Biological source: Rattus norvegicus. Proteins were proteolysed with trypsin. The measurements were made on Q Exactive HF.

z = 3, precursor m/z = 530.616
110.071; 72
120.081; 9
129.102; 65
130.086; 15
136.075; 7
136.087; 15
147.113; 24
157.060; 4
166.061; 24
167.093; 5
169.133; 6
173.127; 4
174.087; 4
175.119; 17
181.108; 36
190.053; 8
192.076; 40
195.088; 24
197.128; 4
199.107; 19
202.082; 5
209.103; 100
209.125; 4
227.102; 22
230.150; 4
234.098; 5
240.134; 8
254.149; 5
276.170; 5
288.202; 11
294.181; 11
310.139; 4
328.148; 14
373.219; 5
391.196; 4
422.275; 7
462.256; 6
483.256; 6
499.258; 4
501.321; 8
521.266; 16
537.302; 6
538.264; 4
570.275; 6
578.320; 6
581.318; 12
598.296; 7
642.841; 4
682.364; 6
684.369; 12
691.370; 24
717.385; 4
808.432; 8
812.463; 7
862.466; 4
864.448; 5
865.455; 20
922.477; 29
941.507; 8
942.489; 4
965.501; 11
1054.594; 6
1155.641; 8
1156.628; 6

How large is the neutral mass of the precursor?
M = (m/z − 1.00728) × 3 = 1588.826 Da.

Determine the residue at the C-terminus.
That is lysine (K).

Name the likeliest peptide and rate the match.
AHPETLEKFDKFK
Est. probability: 99%

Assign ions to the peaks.
110.071	immonium H
120.081	immonium F
129.102	y1-H2O
130.086	y1-NH3
147.113	y1
181.108	a2
199.107	int(PE-CO)
209.103	b2
227.102	int(PE)
276.170	y2-H2O
294.181	y2
310.139	int(PET-H2O)
328.148	int(PET)
391.196	int(KFD)
422.275	y3
462.256	y7-H2O++
537.302	y4
538.264	int(FDKF)
570.275	int(PETLE)
578.320	y9++
642.841	y10++
682.364	y11-H2O++
684.369	y5
691.370	y11++
812.463	y6
941.507	y7
1054.594	y8
1155.641	y9

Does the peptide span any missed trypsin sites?
Cleavage was missed after K8 and K11, for a total of 2.

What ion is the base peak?
m/z: 209.103 | Ion: b2 | Description: the first 2 residues (AH), charge 1+